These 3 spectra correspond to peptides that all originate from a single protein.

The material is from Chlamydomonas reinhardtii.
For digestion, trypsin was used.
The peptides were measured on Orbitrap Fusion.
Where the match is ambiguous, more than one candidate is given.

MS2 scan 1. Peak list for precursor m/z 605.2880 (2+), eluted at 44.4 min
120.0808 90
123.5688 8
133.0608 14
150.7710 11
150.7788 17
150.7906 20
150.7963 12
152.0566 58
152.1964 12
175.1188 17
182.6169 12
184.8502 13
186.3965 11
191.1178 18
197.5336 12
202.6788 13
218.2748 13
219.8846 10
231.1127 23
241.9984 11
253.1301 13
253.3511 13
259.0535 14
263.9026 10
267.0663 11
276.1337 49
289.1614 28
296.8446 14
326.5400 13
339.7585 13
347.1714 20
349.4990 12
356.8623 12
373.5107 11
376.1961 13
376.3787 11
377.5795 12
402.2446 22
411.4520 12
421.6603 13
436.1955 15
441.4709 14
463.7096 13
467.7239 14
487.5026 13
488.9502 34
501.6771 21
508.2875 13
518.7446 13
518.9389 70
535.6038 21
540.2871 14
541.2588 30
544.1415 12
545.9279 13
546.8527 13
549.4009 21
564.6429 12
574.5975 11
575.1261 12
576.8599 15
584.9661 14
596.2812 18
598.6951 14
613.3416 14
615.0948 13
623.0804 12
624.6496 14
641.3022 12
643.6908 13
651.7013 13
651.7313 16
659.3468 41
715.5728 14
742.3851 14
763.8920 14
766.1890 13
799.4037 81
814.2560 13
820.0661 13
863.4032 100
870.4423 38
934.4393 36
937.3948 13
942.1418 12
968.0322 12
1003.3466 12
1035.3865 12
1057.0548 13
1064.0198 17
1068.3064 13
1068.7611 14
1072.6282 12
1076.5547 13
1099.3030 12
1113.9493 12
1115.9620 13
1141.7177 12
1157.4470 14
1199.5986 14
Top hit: GAFAGM(ox)EQLNR
Probability correct: 0.99
Other candidates: none found
Ions assigned: 175.12 (y1); 289.16 (y2); 402.24 (y3); 659.35 (y5); 863.40 (y7); 934.44 (y8); 467.72 (y8++); 541.26 (y9++); 276.13 (b3); 347.17 (b4); 742.39 (y6-CH4SO); 799.40 (y7-CH4SO); 870.44 (y8-CH4SO); 596.28 (precursor-H2O++); 120.08 (immonium F)

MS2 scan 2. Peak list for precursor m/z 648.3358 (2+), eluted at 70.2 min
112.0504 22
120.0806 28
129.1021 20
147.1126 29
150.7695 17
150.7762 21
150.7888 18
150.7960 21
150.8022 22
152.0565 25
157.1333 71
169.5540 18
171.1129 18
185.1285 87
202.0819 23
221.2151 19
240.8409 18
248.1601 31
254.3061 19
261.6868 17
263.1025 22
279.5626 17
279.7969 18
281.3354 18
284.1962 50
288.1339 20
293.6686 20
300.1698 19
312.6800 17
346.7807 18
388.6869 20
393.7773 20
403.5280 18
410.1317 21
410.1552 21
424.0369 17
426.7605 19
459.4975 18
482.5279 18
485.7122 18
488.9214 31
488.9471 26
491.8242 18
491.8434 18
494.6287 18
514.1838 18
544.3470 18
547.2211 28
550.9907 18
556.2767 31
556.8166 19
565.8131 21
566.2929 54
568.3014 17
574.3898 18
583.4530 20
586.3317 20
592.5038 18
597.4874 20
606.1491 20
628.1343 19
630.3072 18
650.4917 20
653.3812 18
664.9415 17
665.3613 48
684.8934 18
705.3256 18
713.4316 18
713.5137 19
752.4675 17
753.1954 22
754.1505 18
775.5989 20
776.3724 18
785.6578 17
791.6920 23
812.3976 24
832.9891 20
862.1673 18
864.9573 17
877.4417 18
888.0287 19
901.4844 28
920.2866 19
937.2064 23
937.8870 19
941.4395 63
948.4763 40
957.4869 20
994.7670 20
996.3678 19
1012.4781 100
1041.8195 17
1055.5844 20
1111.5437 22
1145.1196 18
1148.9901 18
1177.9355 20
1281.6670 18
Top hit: ALVAEM(ox)VGNFTK
Probability correct: 0.99
Other candidates: none found
Ions assigned: 147.11 (y1); 248.16 (y2); 566.29 (y5); 665.36 (y6); 812.40 (y7); 941.44 (y8); 1012.48 (y9); 1111.54 (y10); 556.28 (y10++); 185.13 (b2); 284.20 (b3); 129.10 (y1-H2O); 877.44 (y8-CH4SO); 948.48 (y9-CH4SO); 157.13 (a2); 120.08 (immonium F)

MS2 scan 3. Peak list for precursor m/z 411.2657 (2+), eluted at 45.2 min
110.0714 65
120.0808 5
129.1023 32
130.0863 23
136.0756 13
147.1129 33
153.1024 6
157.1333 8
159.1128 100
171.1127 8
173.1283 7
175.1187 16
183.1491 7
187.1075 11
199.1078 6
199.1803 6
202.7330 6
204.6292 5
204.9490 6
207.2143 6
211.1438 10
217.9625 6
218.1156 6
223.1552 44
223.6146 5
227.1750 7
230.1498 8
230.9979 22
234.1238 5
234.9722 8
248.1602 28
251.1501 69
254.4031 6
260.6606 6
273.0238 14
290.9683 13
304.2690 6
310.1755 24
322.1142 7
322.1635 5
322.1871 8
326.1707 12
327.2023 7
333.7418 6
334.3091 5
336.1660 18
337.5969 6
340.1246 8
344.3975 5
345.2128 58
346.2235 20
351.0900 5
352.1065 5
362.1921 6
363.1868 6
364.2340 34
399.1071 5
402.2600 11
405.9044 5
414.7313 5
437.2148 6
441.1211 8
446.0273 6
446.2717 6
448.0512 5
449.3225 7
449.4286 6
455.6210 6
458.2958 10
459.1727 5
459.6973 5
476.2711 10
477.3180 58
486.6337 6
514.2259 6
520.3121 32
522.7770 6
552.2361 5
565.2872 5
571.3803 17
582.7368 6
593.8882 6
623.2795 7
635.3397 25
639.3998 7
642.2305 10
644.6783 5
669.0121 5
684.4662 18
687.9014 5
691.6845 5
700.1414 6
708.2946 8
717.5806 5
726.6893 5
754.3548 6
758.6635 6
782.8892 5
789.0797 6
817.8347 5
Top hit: HLILPTK
Probability correct: 0.99
Other candidates: none found
Ions assigned: 147.11 (y1); 248.16 (y2); 345.21 (y3); 458.30 (y4); 571.38 (y5); 684.47 (y6); 251.15 (b2); 364.23 (b3); 477.32 (b4); 129.10 (y1-H2O); 130.09 (y1-NH3); 230.15 (y2-H2O); 327.20 (y3-H2O); 346.22 (b3-H2O); 223.16 (a2); 449.32 (a4); 402.26 (precursor-H2O++); 110.07 (immonium H)

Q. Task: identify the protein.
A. Uncharacterized protein (CHLRE_17g744147v5, A0A2K3CS00).